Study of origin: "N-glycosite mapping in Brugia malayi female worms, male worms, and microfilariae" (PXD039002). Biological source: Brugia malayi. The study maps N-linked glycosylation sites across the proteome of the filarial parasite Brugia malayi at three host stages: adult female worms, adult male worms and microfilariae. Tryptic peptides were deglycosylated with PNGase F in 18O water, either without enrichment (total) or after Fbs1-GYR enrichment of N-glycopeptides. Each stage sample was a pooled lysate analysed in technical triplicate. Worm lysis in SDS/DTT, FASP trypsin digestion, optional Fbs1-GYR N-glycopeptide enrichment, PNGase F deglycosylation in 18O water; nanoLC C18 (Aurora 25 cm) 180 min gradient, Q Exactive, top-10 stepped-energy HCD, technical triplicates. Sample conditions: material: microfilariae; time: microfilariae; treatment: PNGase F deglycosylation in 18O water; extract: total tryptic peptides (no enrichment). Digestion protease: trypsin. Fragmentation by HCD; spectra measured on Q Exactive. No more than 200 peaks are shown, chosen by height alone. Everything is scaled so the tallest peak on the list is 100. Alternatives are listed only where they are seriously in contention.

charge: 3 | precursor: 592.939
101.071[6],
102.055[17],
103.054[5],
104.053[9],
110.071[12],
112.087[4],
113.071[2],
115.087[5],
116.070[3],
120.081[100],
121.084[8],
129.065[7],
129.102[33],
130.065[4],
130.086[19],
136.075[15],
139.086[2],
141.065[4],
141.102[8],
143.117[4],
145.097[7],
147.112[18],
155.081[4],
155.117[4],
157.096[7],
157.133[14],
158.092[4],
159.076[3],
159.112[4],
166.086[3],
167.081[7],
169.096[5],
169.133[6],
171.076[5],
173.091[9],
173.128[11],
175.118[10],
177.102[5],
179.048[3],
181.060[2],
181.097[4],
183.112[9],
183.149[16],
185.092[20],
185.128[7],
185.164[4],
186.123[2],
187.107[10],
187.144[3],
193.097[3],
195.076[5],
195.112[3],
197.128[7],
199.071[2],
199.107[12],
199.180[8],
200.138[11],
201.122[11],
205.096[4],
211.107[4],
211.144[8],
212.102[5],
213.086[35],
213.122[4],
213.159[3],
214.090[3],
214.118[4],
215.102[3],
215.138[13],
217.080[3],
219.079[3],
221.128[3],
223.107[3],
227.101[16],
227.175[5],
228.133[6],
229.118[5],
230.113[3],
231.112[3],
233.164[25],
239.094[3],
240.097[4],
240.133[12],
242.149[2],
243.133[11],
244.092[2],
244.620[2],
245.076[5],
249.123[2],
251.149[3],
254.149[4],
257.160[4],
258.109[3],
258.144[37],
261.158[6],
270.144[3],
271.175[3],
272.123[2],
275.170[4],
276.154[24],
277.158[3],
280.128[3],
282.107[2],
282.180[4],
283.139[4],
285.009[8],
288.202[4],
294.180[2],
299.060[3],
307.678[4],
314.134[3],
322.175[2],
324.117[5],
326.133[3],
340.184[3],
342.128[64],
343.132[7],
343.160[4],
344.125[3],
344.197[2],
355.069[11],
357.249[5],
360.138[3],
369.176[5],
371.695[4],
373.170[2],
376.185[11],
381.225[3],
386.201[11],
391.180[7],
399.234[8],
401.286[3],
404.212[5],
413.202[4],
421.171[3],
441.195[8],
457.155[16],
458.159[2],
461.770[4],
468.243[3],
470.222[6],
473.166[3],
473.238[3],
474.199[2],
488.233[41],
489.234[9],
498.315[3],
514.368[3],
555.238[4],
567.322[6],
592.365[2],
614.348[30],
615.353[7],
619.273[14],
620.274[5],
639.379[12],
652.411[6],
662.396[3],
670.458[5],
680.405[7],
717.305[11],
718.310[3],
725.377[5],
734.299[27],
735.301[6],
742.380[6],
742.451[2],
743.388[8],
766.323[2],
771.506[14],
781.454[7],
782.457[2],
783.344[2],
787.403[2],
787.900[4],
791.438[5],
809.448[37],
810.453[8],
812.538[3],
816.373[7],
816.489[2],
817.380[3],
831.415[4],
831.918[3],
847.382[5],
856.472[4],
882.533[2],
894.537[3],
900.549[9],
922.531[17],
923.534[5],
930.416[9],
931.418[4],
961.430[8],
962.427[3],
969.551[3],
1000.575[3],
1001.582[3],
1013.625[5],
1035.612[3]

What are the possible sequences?
  FLDPEDVNIDMPDEK (confidence 99%)

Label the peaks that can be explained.
imm(E) = 102.055, imm(M) = 104.053, imm(F) = 120.081, imm(F) M+1 = 121.084, y1-H2O = 129.102, y1-NH3 = 130.086, y1 = 147.112, a2 = 233.164, y4++ = 244.620, y2-H2O = 258.144, b2 = 261.158, y2 = 276.154, y2 M+1 = 277.158, DPE-H2O internal = 324.117, DPE internal = 342.128, DPE internal M+1 = 343.132, NID internal = 343.160, DMP internal = 344.125, y3-H2O = 373.170, b3 = 376.185, y3 = 391.180, PEDV internal = 441.195, DPED internal = 457.155, DPED internal M+1 = 458.159, y4-H2O = 470.222, MPDE internal = 473.166, b4 = 473.238, NIDM internal = 474.199, y4 = 488.233, y4 M+1 = 489.234, PEDVN internal = 555.238, y5 = 619.273, y5 M+1 = 620.274, b6 = 717.305, b6 M+1 = 718.310, y6 = 734.299, y6 M+1 = 735.301, b7 = 816.373, b7 M+1 = 817.380, y7 = 847.382, b8 = 930.416, b8 M+1 = 931.418, y8 = 961.430, y8 M+1 = 962.427
Likely also present: EIRPALELLEPIEQK [z=3] - b2 = 243.133, y2 = 275.170, b3 = 399.234, y3 = 404.212, b5 = 567.322, y5 = 614.348, b6 = 680.405, y6 = 743.388, b7 = 809.448, y7 = 856.472, b8 = 922.531, y8 = 969.551, b9 = 1035.612